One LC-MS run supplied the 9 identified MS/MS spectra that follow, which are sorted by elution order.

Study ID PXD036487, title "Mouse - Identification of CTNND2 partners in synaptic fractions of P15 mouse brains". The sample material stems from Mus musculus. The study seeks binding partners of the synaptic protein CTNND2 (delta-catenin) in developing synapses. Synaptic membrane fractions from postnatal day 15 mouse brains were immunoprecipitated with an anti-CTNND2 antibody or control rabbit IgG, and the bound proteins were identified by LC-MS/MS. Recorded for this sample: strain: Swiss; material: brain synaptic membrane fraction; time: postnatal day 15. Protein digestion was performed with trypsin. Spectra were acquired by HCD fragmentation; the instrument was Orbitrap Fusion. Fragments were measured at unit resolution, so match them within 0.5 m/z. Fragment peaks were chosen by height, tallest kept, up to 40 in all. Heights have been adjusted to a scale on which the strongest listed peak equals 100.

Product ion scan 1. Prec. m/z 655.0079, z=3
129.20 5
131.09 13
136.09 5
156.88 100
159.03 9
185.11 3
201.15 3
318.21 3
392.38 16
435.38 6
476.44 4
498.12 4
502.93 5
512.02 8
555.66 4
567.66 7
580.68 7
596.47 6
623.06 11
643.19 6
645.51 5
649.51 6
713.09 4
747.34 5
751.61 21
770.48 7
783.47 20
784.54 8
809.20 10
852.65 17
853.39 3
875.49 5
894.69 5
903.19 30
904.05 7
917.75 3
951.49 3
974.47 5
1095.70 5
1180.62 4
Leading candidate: SATSDIRPGHSAPQVVQGR
Chance of being right: 90%
Molecular formula: C81H135N29O28; Cleavages seen: 6 of 18; Source protein: NHS-like protein 2 (Nhsl2, B1AXH1); Measured neutral mass: 1962.002 Da
Fragment annotation: y7 at 783.47 | y7++ at 392.38 | y14++ at 751.61 | y15++ at 809.20 | y16++ at 852.65 | y17++ at 903.19 | b2 at 159.03 | b10++ at 512.02 | b12 at 1180.62 | y1-H2O at 156.88 | a2 at 131.09 | y7 isotope at 784.54

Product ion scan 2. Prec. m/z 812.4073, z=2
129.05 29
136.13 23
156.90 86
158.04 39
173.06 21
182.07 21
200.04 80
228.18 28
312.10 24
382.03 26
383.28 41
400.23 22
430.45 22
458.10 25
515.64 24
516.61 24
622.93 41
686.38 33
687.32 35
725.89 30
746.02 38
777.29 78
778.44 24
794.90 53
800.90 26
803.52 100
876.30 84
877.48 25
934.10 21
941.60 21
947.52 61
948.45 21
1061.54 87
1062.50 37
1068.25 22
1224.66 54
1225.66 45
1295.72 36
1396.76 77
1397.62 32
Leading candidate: QVTAYNAVNNSTVSR
Chance of being right: 99%
Molecular formula: C67H110N22O25; Cleavages seen: 7 of 14; Source protein: Plexin-A4 (Plxna4, Q80UG2); Measured neutral mass: 1622.800 Da
Fragment annotation: y7 at 777.29 | y8 at 876.30 | y9 at 947.52 | y10 at 1061.54 | y11 at 1224.66 | y12 at 1295.72 | y13 at 1396.76 | b2 at 228.18 | b4 at 400.23 | b3-NH3 at 312.10 | b4-NH3 at 383.28 | a2 at 200.04 | precursor-H2O++ at 803.52 | immonium Y at 136.13 | y7 isotope at 778.44 | y8 isotope at 877.48 | y9 isotope at 948.45 | y10 isotope at 1062.50 | y11 isotope at 1225.66 | y13 isotope at 1397.62

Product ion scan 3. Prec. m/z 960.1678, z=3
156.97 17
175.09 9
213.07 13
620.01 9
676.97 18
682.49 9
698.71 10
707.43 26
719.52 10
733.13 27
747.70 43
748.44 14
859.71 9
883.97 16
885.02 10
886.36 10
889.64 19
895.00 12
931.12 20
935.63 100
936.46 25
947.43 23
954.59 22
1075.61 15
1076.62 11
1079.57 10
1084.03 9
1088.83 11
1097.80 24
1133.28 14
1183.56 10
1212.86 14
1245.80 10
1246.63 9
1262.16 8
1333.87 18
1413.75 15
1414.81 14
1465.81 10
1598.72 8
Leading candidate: LVGSEQAPGRDKNIPAGLQSMNQALQR
Chance of being right: 90%
Molecular formula: C120H204N40O40S; Cleavages seen: 10 of 26; Source protein: Rab-like protein 6 (Rabl6, Q5U3K5); Measured neutral mass: 2877.482 Da
Fragment annotation: y1 at 175.09 | y8 at 947.43 | y11 at 1245.80 | y13 at 1413.75 | y13++ at 707.43 | y20++ at 1097.80 | y21++ at 1133.28 | y25++ at 1333.87 | y25+++ at 889.64 | b2 at 213.07 | b12++ at 620.01 | b13++ at 676.97 | b14 at 1465.81 | b14++ at 733.13 | b25+++ at 859.71 | y9 or b21++ at 1075.61 | y11 isotope at 1246.63 | y13 isotope at 1414.81

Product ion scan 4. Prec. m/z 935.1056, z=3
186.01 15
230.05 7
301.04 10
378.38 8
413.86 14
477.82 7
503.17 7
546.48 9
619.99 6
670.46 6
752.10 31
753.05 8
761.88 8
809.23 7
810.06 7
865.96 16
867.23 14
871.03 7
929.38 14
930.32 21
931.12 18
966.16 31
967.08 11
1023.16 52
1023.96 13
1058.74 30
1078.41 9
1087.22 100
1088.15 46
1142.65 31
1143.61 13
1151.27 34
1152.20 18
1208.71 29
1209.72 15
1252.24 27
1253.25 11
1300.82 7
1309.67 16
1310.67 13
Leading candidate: ANDSDQGANAEIDYTFHQAPEVVRR
Chance of being right: 99%
Molecular formula: C118H179N37O43; Cleavages seen: 16 of 24; Source protein: Protocadherin 1 (Pcdh1, F7BJK1); Measured neutral mass: 2802.295 Da
Fragment annotation: y6++ at 378.38 | y7++ at 413.86 | y8++ at 477.82 | y9++ at 546.48 | y10++ at 619.99 | y12++ at 752.10 | y14++ at 865.96 | y15++ at 930.32 | y16++ at 966.16 | y17++ at 1023.16 | y18++ at 1058.74 | y19++ at 1087.22 | y20++ at 1151.27 | y21++ at 1208.71 | y22++ at 1252.24 | y23++ at 1309.67 | b2 at 186.01 | b3 at 301.04 | b5 at 503.17 | y20-H2O+++ at 761.88 | y23-H2O++ at 1300.82 | y19-H2O++ or y19-NH3++ at 1078.41 | precursor-H2O+++ at 929.38

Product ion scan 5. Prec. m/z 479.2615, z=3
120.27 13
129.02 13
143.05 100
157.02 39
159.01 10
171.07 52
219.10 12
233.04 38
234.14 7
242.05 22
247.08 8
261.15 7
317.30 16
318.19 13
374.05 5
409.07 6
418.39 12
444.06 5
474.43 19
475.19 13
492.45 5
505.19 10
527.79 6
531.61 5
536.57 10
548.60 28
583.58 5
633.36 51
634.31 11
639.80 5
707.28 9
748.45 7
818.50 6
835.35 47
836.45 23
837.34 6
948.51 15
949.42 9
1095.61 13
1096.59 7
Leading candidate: GLAVFISDIRNCK
Chance of being right: 99%
Molecular formula: C63H106N18O18S; Cleavages seen: 8 of 12; Measured neutral mass: 1434.763 Da
Fragment annotation: y5 at 633.36 | y5++ at 317.30 | y6 at 748.45 | y7 at 835.35 | y7++ at 418.39 | y8 at 948.51 | y9 at 1095.61 | y9++ at 548.60 | b2 at 171.07 | b3 at 242.05 | b10++ at 536.57 | y1-H2O at 129.02 | y2-NH3 at 233.04 | b10-H2O++ at 527.79 | a2 at 143.05 | y5 isotope at 634.31 | y7 isotope at 836.45 | y8 isotope at 949.42 | y9 isotope at 1096.59

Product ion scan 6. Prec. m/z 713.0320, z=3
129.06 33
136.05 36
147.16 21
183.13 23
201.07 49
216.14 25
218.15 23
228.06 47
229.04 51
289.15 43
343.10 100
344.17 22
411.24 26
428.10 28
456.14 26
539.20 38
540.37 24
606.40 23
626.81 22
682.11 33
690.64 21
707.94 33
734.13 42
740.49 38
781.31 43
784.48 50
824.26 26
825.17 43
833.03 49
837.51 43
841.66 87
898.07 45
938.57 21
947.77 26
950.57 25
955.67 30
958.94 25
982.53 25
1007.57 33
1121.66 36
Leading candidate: GGIDINTCNQNGLNALHLAAK
Chance of being right: 99%
Molecular formula: C89H149N29O30S; Cleavages seen: 15 of 20; Source protein: Ankyrin-2 (Ank2, Q8C8R3); Measured neutral mass: 2136.074 Da
Fragment annotation: y1 at 147.16 | y2 at 218.15 | y3 at 289.15 | y5 at 539.20 | y8 at 837.51 | y9 at 950.57 | y10 at 1007.57 | y11 at 1121.66 | y13++ at 682.11 | y14++ at 734.13 | y15++ at 784.48 | y16++ at 841.66 | y17++ at 898.07 | y18++ at 955.67 | b3 at 228.06 | b4 at 343.10 | b5 at 456.14 | b14++ at 707.94 | y1-H2O at 129.06

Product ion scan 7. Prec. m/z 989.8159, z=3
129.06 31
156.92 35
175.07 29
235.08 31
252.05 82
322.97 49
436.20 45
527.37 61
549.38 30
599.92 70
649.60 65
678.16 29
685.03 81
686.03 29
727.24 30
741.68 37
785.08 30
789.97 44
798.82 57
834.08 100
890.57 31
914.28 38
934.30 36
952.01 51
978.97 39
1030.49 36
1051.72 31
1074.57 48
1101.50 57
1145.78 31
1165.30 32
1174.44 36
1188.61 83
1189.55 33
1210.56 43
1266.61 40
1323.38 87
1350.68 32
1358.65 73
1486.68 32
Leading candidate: NHALLEAAGPSHVAINAISANMDSFSSSR
Chance of being right: 99%
Molecular formula: C125H199N39O43S; Cleavages seen: 16 of 28; Source protein: A-kinase anchor protein 10, mitochondrial (Akap10, O88845); Measured neutral mass: 2966.426 Da
Fragment annotation: y1 at 175.07 | y9 at 1030.49 | y10 at 1101.50 | y11 at 1188.61 | y14 at 1486.68 | y21++ at 1074.57 | y23++ at 1145.78 | y24++ at 1210.56 | y26++ at 1323.38 | y27++ at 1358.65 | y28+++ at 952.01 | b2 at 252.05 | b5 at 549.38 | b12++ at 599.92 | b13++ at 649.60 | b14++ at 685.03 | b15++ at 741.68 | b16++ at 798.82 | b17++ at 834.08 | b18++ at 890.57 | b19++ at 934.30 | b2-NH3 at 235.08 | y4 or b4 at 436.20 | b6 or y13-H2O++ at 678.16 | y25++ or b25++ at 1266.61 | y11 isotope at 1189.55

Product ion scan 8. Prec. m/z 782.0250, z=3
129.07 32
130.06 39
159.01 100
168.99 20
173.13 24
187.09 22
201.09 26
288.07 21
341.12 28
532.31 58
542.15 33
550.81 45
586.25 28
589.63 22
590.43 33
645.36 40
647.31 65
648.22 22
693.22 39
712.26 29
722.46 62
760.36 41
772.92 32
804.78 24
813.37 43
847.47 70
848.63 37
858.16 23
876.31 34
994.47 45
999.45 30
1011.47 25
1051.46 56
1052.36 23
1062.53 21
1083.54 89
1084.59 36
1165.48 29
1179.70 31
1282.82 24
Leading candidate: GIHPEGMPGWCQGFSLDGGSGVR
Chance of being right: 90%
Molecular formula: C101H150N30O31S2; Cleavages seen: 10 of 22; Source protein: Vacuolar protein sorting 13D (Vps13d, B1ART2); Measured neutral mass: 2343.053 Da
Fragment annotation: y6 at 532.31 | y7 at 647.31 | y8 at 760.36 | y9 at 847.47 | y10 at 994.47 | y11 at 1051.46 | y12 at 1179.70 | y12++ at 590.43 | b7 at 722.46 | b9 at 876.31 | b10 at 1062.53 | b11 at 1165.48 | immonium W at 159.01 | y7 isotope at 648.22 | y9 isotope at 848.63 | y11 isotope at 1052.36

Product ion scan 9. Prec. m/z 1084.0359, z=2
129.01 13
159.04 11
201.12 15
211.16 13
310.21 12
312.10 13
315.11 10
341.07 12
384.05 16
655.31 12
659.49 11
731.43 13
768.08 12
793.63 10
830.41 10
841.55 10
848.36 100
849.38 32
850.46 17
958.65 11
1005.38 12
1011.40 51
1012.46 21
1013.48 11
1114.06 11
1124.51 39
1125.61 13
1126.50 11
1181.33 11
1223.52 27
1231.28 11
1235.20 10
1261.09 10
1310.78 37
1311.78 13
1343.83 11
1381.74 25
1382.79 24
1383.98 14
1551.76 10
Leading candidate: SINSVDGLASVLYPGCDTLDK
Chance of being right: 90%
Molecular formula: C93H151N23O34S; Cleavages seen: 9 of 20; Source protein: Fatty acid CoA ligase Acsl3 (Acsl3, Q9CZW4); Measured neutral mass: 2166.057 Da
Fragment annotation: y8 at 848.36 | y9 at 1011.40 | y10 at 1124.51 | y11 at 1223.52 | y12 at 1310.78 | y13 at 1381.74 | y15 at 1551.76 | b2 at 201.12 | b3 at 315.11 | y1-H2O at 129.01 | y8-H2O at 830.41 | b4-H2O at 384.05 | b7-H2O at 655.31 | y8 isotope at 849.38 | y9 isotope at 1012.46 | y10 isotope at 1125.61 | y12 isotope at 1311.78 | y13 isotope at 1382.79